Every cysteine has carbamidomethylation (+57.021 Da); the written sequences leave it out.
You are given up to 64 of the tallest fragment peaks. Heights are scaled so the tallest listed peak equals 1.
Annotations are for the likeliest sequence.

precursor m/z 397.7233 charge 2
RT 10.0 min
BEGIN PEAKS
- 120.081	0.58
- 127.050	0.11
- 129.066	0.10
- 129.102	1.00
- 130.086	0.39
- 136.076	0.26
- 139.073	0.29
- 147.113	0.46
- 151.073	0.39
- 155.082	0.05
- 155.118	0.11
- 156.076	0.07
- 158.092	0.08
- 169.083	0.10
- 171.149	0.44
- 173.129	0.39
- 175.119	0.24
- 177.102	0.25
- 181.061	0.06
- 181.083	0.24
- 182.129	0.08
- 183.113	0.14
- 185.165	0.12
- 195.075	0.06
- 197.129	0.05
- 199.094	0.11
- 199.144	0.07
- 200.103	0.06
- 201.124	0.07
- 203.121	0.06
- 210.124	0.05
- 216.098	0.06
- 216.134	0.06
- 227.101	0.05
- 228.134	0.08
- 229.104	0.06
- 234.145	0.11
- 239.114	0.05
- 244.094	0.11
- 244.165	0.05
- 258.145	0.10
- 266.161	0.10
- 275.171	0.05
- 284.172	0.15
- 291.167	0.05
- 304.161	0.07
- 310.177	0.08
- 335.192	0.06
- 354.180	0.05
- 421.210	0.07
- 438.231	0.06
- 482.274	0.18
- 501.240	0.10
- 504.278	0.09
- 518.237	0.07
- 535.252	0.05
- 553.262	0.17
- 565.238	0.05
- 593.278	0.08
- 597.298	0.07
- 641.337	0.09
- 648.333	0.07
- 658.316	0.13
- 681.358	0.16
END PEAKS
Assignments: y1 +K (147.113) | y6 (681.358) | b2 +IS (201.124) | b3 +G (258.145) | b4 +Y (421.210) | b5 +N (535.252) | b6 +I (648.333) | y1-H2O (129.102) | y1-NH3 (130.086) | b2-H2O (183.113) | a2 (173.129) | imm(Y) (136.076)
Rank 1: ISGYNIK (prob. 70%) or SIGNIYK (prob. 25%)

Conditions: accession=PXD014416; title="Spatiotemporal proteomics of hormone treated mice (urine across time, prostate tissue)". Species of origin: Mus musculus. Recorded for this sample: material: prostate; treatment: untreated; time: 8 weeks. Cleaved with trypsin. Instrument = Q Exactive; fragmentation = HCD.